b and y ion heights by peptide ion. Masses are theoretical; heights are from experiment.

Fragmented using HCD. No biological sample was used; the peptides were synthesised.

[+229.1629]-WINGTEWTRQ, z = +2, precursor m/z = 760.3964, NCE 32
147.076	190	y1
303.178	80	y2
404.225	80	y3
416.250	959	b1
529.334	390	b2
590.305	500	y4
643.377	260	b3
687.362	999	b9++
700.398	90	b4
719.347	70	y5
801.446	160	b5
877.416	240	y7
930.488	709	b6
991.459	539	y8
1104.543	609	y9
1116.568	220	b7
1217.615	100	b8

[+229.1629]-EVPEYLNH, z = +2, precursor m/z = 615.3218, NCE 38
156.077	999	y1
270.120	430	y2
359.213	470	b1
383.204	50	y3
458.281	909	b2
546.267	30	y4
555.334	40	b3
684.377	799	b4
772.362	30	y6
847.440	669	b5
960.524	210	b6
1074.567	150	b7

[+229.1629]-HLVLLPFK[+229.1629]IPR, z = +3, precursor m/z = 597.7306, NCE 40
175.119	170	y1
184.118	40	b1++
240.660	70	b2++
272.172	210	y2
290.194	140	b3++
346.736	90	b4++
367.229	619	b1
371.760	20	y4++
385.256	60	y3
480.313	639	b2
493.821	290	y6++
550.363	100	y7++
579.382	779	b3
606.905	70	y8++
656.439	110	y9++
692.466	480	b4
703.968	110	b8++
712.981	130	y10++
742.514	50	y4
760.510	30	b9++
805.550	200	b5
889.582	90	y5
986.635	999	y6
1099.719	240	y7
1212.803	290	y8
1311.871	210	y9
1406.929	20	b8
1424.955	140	y10

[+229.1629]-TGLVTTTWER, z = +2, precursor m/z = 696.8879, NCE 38
175.119	999	y1
304.162	80	y2
331.218	280	b1
388.239	240	b2
490.241	100	y3
501.323	480	b3
591.289	70	y4
600.392	410	b4
692.336	70	y5
701.440	250	b5
793.384	160	y6
802.487	170	b6
892.452	140	y7
903.535	220	b7
1005.536	40	y8
1062.558	230	y9
1089.614	50	b8
1218.657	130	b9